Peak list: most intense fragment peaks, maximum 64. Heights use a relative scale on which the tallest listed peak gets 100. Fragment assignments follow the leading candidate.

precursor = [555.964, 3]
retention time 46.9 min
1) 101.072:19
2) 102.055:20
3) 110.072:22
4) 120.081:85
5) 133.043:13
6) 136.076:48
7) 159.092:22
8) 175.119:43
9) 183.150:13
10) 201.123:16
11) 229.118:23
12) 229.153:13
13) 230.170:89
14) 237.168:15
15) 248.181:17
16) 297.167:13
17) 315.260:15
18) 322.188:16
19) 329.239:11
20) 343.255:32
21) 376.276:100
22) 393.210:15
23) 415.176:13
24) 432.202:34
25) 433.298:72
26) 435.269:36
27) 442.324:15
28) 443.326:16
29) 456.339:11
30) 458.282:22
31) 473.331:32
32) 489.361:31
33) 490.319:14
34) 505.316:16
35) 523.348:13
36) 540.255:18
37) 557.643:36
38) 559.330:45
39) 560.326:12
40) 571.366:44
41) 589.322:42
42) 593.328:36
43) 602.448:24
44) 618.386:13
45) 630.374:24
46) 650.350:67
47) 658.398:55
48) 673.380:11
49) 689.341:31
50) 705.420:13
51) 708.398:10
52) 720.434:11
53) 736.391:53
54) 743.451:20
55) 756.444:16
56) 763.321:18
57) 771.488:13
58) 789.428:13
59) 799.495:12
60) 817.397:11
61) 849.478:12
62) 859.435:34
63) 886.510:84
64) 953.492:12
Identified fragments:
175.119	y1
432.202	y3
689.341	y6
817.397	y7
589.322	b3
736.391	b4
849.478	b5
415.176	y3-NH3
708.398	a4
101.072	immonium Q
102.055	immonium E
120.081	immonium F
133.043	immonium C(cam)
230.170	whole tag
Match: [+229.1629]-MVEFLQGTVPC[+57.0215]R
P(correct): 0.95
PTMs: a TMT 6/10/11-plex tag on the N-terminus and carbamidomethylation on C11
Molecular formula: C70[13C]4H121N18[15N]O20S2
Bonds covered: 6 of 11
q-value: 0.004
Protein: 60S ribosomal export protein NMD3 (Nmd3, F6PUQ7)
Residues: 250-261
Protein's organism: Rattus norvegicus
Observed mass: 1664.870 Da

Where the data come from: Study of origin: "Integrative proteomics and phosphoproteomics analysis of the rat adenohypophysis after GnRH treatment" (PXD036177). The sample was taken from Rattus norvegicus. Sample conditions: material: adenohypophysis; multiplexed conditions: negative control and GnRH (gonadorelin) treated. Protease: trypsin. Setup: Q Exactive HF, HCD.